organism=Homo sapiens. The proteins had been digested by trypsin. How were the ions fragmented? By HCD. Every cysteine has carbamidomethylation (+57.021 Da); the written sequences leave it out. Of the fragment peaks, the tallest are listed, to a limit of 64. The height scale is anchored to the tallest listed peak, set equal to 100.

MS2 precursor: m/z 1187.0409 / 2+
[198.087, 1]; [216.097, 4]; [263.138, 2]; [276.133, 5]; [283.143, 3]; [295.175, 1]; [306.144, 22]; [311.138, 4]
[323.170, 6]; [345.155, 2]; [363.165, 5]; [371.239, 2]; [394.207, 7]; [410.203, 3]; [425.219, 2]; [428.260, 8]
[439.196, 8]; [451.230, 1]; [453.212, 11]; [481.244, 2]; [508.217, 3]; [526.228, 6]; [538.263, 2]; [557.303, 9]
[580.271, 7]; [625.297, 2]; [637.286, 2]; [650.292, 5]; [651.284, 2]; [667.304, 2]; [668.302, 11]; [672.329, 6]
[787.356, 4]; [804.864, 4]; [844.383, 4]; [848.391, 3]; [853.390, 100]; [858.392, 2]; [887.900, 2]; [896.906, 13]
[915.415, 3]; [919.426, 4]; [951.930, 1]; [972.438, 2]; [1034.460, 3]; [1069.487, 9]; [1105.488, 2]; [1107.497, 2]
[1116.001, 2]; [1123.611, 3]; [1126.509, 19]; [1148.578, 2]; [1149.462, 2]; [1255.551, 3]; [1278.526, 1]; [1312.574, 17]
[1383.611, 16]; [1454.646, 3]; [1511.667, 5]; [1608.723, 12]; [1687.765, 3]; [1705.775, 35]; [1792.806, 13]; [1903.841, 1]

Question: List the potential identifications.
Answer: (carb)-VYFQSPPGAAGEGPGGADDEGPVR
Posterior probability: 99%

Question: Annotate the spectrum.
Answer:
198.087 → int. QS-H2O
216.097 → int. QS
276.133 → int. FQ
283.143 → int. YF-CO
306.144 → b2
311.138 → int. YF
323.170 → int. PPGA
345.155 → int. FQS-H2O
363.165 → int. FQS
371.239 → y3
394.207 → int. PPGAA
410.203 → int. QSPP
425.219 → a3
428.260 → y4
439.196 → int. YFQ
451.230 → int. PPGAAG
453.212 → b3
526.228 → int. YFQS
557.303 → y5
650.292 → b5-H2O
668.302 → b5
672.329 → y6
787.356 → y7
804.864 → y18²⁺
853.390 → y19²⁺
858.392 → y8
887.900 → y20-H2O²⁺
896.906 → y20²⁺
915.415 → y9
919.426 → b8
951.930 → y21-H2O²⁺
972.438 → y10
1034.460 → y22²⁺
1069.487 → y11
1107.497 → y23-NH3²⁺
1116.001 → y23²⁺
1126.509 → y12
1255.551 → y13
1312.574 → y14
1383.611 → y15
1454.646 → y16
1511.667 → y17
1608.723 → y18
1687.765 → y19-H2O
1705.775 → y19
1792.806 → y20
1903.841 → y21-NH3

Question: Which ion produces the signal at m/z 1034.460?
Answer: You are looking at y22²⁺ at m/z 1034.460, which corresponds to the last 22 residues (FQSPPGAAGEGPGGADDEGPVR), charge 2+.

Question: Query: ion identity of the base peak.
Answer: m/z 853.390: y19²⁺, the last 19 residues (PPGAAGEGPGGADDEGPVR), charge 2+.

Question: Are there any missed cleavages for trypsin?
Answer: None.